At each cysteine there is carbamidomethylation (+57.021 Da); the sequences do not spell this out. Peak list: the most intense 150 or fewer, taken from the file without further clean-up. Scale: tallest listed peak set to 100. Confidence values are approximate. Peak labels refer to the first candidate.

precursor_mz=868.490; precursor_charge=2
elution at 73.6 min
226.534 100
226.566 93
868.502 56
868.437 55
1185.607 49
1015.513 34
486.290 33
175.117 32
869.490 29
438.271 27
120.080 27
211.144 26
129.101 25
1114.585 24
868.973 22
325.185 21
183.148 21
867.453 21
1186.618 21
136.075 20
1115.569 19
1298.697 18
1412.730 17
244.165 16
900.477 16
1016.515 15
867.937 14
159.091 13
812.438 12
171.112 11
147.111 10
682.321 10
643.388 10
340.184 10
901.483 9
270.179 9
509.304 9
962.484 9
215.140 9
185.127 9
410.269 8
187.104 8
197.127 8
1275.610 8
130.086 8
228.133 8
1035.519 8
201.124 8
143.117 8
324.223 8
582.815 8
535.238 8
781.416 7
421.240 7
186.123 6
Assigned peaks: 175.117 y1+; 183.148 a2+; 211.144 b2+; 324.223 b3+; 325.185 internal PLN; 421.240 b4-NH3+; 438.271 b4+; 509.304 internal PLNIA; 643.388 y7+; 900.477 y9+; 901.483 y9+ iso1; 1015.513 y10+; 1016.515 y10+ iso1; 1114.585 y11+; 1185.607 y12+; 1186.618 y12+ iso1; 1298.697 y13+; 1412.730 y14+
ID: IPLNIAVDQEGGALVAR (high)
Modifications: none | Elemental formula: C76H130N22O24 | Matched intensity: 33% | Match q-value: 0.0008 | Measured neutral mass: 1734.965 Da | Residues whose order the peaks leave open: I1-P2, Q9-E10, G11-A16

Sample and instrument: The sample: material: tomb wall material. The protease used was trypsin. The measurements were made on Orbitrap Exploris 480.